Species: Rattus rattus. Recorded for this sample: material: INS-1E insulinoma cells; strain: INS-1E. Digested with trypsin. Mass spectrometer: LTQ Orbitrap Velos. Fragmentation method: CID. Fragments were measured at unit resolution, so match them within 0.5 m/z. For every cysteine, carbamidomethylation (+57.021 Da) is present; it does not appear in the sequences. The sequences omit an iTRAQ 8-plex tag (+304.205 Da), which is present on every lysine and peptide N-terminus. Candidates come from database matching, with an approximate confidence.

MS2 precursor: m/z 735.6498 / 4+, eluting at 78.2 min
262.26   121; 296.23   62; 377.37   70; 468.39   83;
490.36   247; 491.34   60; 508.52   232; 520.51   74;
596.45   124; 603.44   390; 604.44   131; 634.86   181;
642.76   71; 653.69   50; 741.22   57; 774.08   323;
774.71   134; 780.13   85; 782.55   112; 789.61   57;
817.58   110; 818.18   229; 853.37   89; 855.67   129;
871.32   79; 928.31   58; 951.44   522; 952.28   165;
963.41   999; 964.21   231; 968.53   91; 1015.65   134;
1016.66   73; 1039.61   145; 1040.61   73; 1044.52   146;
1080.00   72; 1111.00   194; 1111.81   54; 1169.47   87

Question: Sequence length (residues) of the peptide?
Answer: It contains 25 residues.

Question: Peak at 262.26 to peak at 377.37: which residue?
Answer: The step is 115.11; aspartate (D) has residue mass 115.03 and matches it.

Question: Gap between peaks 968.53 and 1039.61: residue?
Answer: The two peaks differ by 71.08; this matches alanine (A), residue mass 71.04.

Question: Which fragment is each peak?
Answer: 262.26: y2 | 377.37: y3 | 490.36: y4 | 603.44: y5 | 789.61: y7 | 1015.65: y9 | 508.52: y9++ | 817.58: y15++ | 853.37: y16++ | 951.44: y18++ | 1044.52: y20++ | 1080.00: y21++ | 468.39: b1 | 596.45: b2 | 782.55: b4 | 968.53: b6 | 1039.61: b7 | 520.51: b7++ | 871.32: b14++ | 963.41: b16++ | 1169.47: b20++ | 491.34: y4 M+1 | 604.44: y5 M+1 | 1016.66: y9 M+1 | 1040.61: b7 M+1

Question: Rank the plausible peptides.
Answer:
1) YQGEADAPVAVVVHIAPESVLIDSR	99%

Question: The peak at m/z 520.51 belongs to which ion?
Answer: m/z 520.51 is assigned as b7++, that is, the first 7 residues (YQGEADA), charge 2+.

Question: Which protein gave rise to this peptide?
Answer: Zinc phosphodiesterase ELAC protein 2 (Elac2, Q8CGS5, Rattus norvegicus), residues 328 to 352.

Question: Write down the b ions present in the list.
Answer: b1, b2, b4, b6, b7, b14, b16 and b20.

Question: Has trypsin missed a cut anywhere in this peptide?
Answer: No, none.